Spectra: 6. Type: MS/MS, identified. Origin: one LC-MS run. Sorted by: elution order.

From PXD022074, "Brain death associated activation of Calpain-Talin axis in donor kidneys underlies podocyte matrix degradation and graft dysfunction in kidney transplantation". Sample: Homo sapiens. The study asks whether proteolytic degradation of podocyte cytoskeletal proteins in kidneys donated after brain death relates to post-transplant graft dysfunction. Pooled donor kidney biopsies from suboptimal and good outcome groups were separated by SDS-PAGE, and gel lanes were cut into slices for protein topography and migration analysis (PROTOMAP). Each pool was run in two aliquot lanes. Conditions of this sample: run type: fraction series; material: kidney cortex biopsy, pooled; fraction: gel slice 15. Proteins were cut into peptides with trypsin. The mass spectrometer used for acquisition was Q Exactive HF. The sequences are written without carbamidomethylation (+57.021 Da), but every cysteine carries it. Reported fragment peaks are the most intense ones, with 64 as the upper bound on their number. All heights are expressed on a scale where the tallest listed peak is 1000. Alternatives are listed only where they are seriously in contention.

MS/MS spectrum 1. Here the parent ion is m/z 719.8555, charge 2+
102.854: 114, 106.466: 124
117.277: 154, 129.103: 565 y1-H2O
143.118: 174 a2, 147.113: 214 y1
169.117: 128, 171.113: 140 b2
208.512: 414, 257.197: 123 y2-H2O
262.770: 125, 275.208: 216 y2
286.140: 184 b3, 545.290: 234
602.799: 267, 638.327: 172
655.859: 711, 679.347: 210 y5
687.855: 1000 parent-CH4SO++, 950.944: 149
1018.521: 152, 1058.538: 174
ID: VADAM[Oxidation]KQM[Oxidation]QEKK (highly likely)
Monoisotopic mass: 1437.6956 Da | Order not shown by the fragments: V1-A2, A4-Q7, M8-E10

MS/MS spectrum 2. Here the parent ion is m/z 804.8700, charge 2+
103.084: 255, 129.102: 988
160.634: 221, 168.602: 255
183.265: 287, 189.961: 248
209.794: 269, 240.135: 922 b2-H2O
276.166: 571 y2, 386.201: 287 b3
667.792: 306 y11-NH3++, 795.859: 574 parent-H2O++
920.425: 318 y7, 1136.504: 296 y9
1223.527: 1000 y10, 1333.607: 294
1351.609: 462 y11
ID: EKQSSEEEEKETR (highly likely)
Monoisotopic mass: 1607.7275 Da | Order not shown by the fragments: E1-K2, S5-E6, E7-E11, T12-R13

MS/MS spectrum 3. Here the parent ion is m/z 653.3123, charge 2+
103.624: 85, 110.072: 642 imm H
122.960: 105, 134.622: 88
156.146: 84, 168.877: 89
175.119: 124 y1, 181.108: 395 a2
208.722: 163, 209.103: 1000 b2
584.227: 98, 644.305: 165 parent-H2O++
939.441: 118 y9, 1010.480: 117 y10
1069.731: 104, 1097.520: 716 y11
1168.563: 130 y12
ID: HASASIGGSEAYR (highly likely)
Monoisotopic mass: 1304.6109 Da | Order not shown by the fragments: S5-Y12

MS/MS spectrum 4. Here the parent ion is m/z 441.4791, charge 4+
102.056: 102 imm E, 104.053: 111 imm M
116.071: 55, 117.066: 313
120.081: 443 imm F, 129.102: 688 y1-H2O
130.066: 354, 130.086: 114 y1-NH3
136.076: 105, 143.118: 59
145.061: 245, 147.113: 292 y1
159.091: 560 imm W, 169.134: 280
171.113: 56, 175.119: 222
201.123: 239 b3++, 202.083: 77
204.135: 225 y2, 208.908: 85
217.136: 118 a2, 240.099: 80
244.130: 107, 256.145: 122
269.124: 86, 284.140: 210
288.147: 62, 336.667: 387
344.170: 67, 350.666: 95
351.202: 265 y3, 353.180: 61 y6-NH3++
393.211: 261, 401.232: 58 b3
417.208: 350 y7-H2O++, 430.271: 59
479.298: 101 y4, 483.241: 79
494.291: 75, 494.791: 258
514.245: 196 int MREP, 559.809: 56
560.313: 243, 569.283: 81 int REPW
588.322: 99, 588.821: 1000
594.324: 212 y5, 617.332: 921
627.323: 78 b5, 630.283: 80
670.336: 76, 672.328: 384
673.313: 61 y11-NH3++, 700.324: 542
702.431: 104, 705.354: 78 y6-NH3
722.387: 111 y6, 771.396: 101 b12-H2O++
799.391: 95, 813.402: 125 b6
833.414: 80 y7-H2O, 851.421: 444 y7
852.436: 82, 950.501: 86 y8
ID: IMREPWVEQDKFGK (almost certain)
Monoisotopic mass: 1761.8872 Da | Order not shown by the fragments: I1-R3, E4-P5

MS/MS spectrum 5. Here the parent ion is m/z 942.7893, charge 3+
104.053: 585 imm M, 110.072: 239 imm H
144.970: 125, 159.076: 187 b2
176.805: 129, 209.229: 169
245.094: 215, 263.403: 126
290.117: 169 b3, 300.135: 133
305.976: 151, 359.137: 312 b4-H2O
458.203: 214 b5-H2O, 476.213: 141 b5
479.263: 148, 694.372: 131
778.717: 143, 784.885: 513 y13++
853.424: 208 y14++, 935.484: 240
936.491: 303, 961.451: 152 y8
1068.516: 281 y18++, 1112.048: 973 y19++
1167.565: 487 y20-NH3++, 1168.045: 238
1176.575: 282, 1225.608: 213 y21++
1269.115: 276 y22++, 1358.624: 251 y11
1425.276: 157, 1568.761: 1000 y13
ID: SAMSVQSSLVMHPIYAYGSEEQRQK (highly likely)
Monoisotopic mass: 2825.3476 Da | Order not shown by the fragments: S1-A2, S8-M11, P13-I14, Y15-Y17, G18-K25

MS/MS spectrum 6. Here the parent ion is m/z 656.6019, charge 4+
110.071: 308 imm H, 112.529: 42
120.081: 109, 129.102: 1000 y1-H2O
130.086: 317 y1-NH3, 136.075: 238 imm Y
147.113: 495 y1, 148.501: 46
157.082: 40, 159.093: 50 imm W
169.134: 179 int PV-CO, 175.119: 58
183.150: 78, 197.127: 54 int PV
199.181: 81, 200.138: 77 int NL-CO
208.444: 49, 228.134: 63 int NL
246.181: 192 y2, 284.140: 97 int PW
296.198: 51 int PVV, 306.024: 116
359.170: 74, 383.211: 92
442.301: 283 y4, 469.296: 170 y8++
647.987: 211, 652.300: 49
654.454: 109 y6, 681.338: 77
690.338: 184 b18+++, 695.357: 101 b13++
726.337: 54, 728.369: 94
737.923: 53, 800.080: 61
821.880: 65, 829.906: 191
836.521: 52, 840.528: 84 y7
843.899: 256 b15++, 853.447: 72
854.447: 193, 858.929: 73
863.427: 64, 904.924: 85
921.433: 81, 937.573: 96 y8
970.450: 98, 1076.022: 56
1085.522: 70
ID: KVNLGVGAYRTDDCHPWVLPVVK (highly likely)
Monoisotopic mass: 2622.3741 Da | Order not shown by the fragments: K1-D13, C14-H15, P20-V21